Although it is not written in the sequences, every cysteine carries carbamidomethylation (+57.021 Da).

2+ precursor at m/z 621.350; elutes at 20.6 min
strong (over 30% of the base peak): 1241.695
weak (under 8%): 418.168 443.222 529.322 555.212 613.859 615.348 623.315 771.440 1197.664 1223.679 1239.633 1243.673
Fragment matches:
- y4, 529.32
- y6, 771.44
- precursor, 1241.70
Peptide call: TGAQLLETPRR
Confidence: low, 60%
Alternative assignments: anything else, low, 40%
Observed mass: 1240.685 Da

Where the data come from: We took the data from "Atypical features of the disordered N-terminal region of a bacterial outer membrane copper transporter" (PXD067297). Taxonomy: Caulobacter vibrioides NA1000. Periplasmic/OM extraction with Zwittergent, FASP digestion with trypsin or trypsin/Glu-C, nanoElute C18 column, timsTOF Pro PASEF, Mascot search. The sample: strain: NA1000; medium: PYE. enzyme=trypsin. Mass spectrometer used: timsTOF Pro.